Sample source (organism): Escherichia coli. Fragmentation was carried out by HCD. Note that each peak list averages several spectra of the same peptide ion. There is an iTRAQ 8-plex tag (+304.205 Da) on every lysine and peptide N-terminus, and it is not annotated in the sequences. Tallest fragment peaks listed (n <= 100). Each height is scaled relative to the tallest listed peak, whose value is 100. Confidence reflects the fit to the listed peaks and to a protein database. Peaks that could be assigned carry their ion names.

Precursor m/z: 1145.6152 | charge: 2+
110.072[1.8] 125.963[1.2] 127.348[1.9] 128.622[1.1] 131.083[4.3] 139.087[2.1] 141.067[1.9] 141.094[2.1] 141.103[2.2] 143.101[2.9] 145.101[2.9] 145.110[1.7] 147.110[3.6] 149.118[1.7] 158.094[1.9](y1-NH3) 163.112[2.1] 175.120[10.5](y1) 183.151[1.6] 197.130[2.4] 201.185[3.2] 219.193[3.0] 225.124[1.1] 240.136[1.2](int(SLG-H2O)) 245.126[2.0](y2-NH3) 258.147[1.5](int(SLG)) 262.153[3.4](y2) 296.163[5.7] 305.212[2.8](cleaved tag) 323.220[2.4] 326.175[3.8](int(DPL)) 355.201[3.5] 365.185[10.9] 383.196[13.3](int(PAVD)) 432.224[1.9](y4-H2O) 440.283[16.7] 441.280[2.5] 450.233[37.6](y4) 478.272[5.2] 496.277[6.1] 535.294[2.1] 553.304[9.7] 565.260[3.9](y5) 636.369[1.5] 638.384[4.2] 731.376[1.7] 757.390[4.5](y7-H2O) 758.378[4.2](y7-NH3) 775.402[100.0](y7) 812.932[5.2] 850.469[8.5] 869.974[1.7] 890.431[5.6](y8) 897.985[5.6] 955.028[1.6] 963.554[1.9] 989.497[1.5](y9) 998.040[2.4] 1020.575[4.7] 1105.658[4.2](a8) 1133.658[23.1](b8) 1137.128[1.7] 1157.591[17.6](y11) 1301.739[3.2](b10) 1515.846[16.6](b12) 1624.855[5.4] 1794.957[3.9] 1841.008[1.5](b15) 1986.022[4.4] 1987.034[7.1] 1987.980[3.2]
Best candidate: Q[Gln->pyro-Glu]IASLGIYPAVDPLDSTSR
ID confidence: fairly confident, 90%
Molecular formula: C95[13C]7H164N25[15N]O33
Monoisotopic mass: 2289.2159 Da
Share of listed intensity explained: 60%
From protein: ATP synthase subunit beta (atpD, P0ABB4)
Species: Escherichia coli
Order taken from the database: Q1-Y8, P9-A10, P13-L14, S16-T17